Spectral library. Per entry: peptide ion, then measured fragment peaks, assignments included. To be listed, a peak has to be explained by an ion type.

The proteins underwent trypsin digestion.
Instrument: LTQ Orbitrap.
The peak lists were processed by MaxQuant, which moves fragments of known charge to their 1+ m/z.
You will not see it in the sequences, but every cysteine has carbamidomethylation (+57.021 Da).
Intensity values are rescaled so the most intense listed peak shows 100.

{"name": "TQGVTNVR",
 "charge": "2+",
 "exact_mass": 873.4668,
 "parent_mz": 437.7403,
 "x": [74.060, 84.044, 101.071, 158.092, 175.119, 186.087, 202.119, 212.103, 213.087, 216.098, 230.114, 257.161, 269.125, 270.109, 274.188, 287.135, 369.178, 371.204, 372.189, 388.231, 472.252, 489.278, 588.347, 627.358, 628.343, 645.367, 755.416, 756.399, 773.423],
 "relInt": [15, 4, 2, 1, 7, 2, 3, 3, 1, 1, 19, 2, 2, 1, 3, 6, 1, 2, 1, 6, 2, 24, 10, 1, 3, 100, 18, 12, 4],
 "assignment": ["a1", "imm Q-NH3", "imm Q", "y1-NH3", "y1", "QG internal", "a2", "b2-H2O", "b2-NH3", "TN internal", "b2", "y2-NH3", "b3-H2O", "b3-NH3", "y2", "b3", "b4-NH3", "y3-NH3", "GVTN internal", "y3", "y4-NH3", "y4", "y5", "y6-H2O", "y6-NH3", "y6", "y7-H2O", "y7-NH3", "y7"]}
Confidence in the match: 99%

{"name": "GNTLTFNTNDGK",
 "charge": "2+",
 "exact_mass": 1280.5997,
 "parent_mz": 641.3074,
 "x": [120.080, 129.102, 147.113, 155.044, 172.071, 187.143, 197.128, 198.088, 204.134, 215.140, 216.099, 245.124, 249.125, 255.108, 273.119, 316.186, 319.161, 368.192, 433.202, 469.235, 534.253, 631.263, 648.294, 778.341, 795.362, 878.402, 879.388, 896.409, 992.474, 1009.489, 1092.533, 1110.544],
 "relInt": [3, 3, 2, 5, 17, 11, 2, 2, 7, 5, 3, 6, 2, 22, 35, 2, 3, 7, 7, 3, 12, 4, 26, 4, 49, 3, 7, 100, 3, 27, 27, 4],
 "assignment": ["imm F", "y1-H2O", "y1", "b2-NH3", "b2", "TL-CO internal", "TL-H2O internal", "NT-H2O internal", "y2", "TL internal", "NT internal", "a3", "TF internal", "b3-H2O", "b3", "TLT internal", "y3", "b4-H2O", "y4", "b5-H2O", "y5", "y6-NH3", "y6", "y7-NH3", "y7", "y8-H2O", "y8-NH3", "y8", "y9-NH3", "y9", "y10-H2O", "y10"]}
Confidence in the match: 99%